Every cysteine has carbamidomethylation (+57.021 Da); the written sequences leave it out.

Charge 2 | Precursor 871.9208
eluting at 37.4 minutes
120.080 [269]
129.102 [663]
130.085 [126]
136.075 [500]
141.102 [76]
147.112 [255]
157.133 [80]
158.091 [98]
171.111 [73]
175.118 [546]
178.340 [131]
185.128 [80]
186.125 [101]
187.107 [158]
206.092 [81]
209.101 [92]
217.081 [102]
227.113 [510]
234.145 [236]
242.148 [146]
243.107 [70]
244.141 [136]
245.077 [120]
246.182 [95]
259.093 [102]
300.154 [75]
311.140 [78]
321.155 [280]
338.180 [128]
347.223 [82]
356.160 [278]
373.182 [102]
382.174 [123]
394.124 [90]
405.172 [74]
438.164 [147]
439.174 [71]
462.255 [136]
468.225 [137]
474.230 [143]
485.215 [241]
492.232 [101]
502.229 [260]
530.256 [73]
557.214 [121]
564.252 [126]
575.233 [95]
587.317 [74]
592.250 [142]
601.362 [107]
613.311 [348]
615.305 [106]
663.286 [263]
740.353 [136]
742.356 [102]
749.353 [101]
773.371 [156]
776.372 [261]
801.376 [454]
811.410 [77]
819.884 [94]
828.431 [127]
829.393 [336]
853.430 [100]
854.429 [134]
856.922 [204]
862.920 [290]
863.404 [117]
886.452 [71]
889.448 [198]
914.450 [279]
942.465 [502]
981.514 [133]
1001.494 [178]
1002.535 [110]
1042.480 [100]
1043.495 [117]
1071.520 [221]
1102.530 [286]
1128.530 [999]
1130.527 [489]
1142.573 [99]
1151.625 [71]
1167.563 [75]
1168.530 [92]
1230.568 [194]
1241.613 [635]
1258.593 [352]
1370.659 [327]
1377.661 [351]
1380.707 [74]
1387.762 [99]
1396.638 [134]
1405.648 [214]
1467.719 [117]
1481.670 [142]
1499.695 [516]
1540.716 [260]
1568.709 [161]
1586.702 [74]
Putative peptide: SREELGELSEQFYR (very strong)
Mods: none
Calculated mass: 1741.8271 Da
Share of listed intensity explained: 61%
Bond coverage: 12 of 13
Neutral mass: 1741.827 Da
Assigned peaks: 1128.530 is y9; 1241.613 is y10; 175.118 is y1; 1499.695 is y12; 227.113 is b2-NH3; 942.465 is y7; 136.075 is immonium Y; 1130.527 is b10; 801.376 is b7; 1258.593 is b11; 1377.661 is a12; 613.311 is y4; 829.393 is y6; 1370.659 is y11; 862.920 is prec-H2O++; 1102.530 is a10; 321.155 is y2-NH3; 914.450 is b8; 356.160 is b3-NH3; 120.080 is immonium F; 502.229 is b4; 1540.716 is a13; 1071.520 is y8; 1405.648 is b12; 1001.494 is b9; 1568.709 is b13; 474.230 is a4; 1481.670 is y12-H2O; 468.225 is y3-NH3; 244.141 is b2; 338.180 is y2; 863.404 is prec-NH3++; 615.305 is b5; 373.182 is b3; 742.356 is y5; 217.081 is SE internal; 259.093 is EE internal; 158.091 is y1-NH3; 819.884 is y13-NH3++; 311.140 is FY internal; 300.154 is ELG internal; 587.317 is a5; 171.111 is LG internal

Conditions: The sample was prepared from Mus musculus. The protease here was trypsin. Fragmentation by HCD; spectra measured on Orbitrap Fusion Lumos.